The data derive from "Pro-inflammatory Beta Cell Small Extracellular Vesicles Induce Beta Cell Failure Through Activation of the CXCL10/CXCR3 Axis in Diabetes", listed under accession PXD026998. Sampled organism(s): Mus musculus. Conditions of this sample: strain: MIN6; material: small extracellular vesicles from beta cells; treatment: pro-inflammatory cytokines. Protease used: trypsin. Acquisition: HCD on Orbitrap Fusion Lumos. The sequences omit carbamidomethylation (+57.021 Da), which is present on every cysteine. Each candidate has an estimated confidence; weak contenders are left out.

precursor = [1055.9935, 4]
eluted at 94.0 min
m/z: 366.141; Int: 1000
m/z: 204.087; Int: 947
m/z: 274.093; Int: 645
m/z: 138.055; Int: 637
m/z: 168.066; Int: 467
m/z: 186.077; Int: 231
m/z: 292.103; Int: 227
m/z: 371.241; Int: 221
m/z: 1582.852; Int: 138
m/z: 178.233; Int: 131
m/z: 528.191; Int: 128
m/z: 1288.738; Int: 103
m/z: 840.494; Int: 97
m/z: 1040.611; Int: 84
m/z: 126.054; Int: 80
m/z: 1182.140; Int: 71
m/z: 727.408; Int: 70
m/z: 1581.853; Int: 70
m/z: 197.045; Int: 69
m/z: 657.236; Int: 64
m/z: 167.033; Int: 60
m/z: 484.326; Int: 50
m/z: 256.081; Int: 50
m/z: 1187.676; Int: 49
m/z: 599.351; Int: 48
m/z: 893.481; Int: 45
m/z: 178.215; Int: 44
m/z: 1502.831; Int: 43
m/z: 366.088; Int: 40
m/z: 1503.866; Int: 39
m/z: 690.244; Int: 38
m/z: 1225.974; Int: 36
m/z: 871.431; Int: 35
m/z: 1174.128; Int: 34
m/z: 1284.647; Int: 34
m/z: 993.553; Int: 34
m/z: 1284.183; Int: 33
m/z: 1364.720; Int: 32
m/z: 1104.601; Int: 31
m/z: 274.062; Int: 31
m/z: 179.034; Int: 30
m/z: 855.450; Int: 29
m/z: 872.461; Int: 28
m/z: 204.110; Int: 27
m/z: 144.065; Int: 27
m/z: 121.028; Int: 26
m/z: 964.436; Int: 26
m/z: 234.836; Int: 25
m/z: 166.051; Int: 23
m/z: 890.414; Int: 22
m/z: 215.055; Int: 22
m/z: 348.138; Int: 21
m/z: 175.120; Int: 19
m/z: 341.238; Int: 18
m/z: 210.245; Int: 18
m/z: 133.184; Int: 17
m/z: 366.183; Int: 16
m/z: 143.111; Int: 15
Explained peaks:
m/z 175.12: y1 +R
m/z 371.24: y3 +PV
m/z 484.33: y4 +I
m/z 599.35: y5 +D
m/z 727.41: y6 +Q
m/z 840.49: y7 +L
m/z 1040.61: y9 +TV
m/z 1187.68: y10 +F
m/z 1288.74: y11 +T
m/z 872.46: b8
m/z 855.45: b8-NH3
m/z 138.06: HexNAc fragment oxonium
m/z 144.07: HexNAc fragment oxonium
m/z 168.07: HexNAc-2H2O oxonium
m/z 186.08: HexNAc-H2O oxonium
m/z 204.09: HexNAc oxonium
m/z 366.14: HexHexNAc oxonium
m/z 528.19: Hex2HexNAc oxonium
m/z 1182.14: Y1^2
m/z 1364.72: Y3^2
Best match: VTNETLTLTFTVLQDIPVR carrying about 2061 Da of N-glycan of unsettled composition
Assignment confidence: 90%
Measured neutral mass: 4219.945 Da